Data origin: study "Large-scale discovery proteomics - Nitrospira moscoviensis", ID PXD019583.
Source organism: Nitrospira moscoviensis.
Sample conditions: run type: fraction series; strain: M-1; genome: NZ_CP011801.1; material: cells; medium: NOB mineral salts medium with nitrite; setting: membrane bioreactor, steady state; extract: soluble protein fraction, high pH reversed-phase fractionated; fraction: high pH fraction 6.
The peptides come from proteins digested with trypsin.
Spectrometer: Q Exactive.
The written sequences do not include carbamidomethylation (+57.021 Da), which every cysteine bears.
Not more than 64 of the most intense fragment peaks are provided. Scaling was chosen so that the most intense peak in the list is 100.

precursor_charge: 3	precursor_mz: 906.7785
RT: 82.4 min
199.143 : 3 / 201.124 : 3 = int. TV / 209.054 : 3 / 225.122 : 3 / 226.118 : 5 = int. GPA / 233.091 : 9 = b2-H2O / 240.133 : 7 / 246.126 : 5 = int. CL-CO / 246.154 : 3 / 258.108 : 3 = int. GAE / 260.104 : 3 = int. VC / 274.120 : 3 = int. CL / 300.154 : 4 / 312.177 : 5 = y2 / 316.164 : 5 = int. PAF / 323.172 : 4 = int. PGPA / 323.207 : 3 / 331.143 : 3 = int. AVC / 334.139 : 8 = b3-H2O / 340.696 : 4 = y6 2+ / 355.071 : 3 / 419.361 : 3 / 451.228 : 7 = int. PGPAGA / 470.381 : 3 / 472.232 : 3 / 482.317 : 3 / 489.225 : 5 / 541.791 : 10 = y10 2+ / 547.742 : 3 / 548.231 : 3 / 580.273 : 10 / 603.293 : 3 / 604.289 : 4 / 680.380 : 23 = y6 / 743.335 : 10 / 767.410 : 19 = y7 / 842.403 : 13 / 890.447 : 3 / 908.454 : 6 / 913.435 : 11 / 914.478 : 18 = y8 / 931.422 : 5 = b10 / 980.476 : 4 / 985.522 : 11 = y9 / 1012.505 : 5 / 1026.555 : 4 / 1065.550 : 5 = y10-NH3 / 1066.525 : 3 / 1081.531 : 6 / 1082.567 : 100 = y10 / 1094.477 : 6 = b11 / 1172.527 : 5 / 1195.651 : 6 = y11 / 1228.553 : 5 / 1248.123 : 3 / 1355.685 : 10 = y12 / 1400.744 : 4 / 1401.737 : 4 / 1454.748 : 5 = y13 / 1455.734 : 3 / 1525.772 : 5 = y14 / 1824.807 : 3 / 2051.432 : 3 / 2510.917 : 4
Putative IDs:
- YSTPGPAGAEYVAVCLPAFSPATVHR, 90%
Mass error: -5.0 ppm
Share of listed intensity explained: 64%
Source protein: Cupin (NITMOv2_4099, A0A0K2GHS6)
Position in protein: 93-118
Protein's organism: Nitrospira moscoviensis
Observed mass: 2717.314 Da
Order taken from the database: Y1-E10, P21-V24, H25-R26